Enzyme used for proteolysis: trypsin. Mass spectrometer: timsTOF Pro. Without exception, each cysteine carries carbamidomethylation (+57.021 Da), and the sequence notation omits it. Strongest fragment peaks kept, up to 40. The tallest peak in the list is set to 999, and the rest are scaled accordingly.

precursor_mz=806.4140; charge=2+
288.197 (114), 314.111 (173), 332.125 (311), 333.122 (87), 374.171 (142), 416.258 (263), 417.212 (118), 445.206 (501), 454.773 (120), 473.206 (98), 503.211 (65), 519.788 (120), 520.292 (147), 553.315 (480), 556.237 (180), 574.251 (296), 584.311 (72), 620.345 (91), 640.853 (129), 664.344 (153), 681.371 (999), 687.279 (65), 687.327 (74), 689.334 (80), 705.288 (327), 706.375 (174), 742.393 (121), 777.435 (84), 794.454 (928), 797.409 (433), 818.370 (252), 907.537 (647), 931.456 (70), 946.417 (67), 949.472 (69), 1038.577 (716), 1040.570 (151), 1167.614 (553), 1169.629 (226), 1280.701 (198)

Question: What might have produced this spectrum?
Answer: EAMLEMLLQHQIR 99%

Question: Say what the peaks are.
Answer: 288.197 is y2 | 314.111 is b3-H2O | 332.125 is b3 | 374.171 is internal-MLE | 416.258 is y3 | 417.212 is a4 | 445.206 is b4 | 519.788 is y8^2 | 520.292 is y8^2+i | 553.315 is y4 | 556.237 is b5-H2O | 574.251 is b5 | 584.311 is y9^2 | 640.853 is y10^2 | 664.344 is y5-NH3 | 681.371 is y5 | 687.279 is b6-H2O | 705.288 is b6 | 706.375 is y11^2 | 777.435 is y6-NH3 | 794.454 is y6 | 797.409 is parent-H2O^2 | 818.370 is b7 | 907.537 is y7 | 931.456 is b8 | 1038.577 is y8 | 1167.614 is y9 | 1280.701 is y10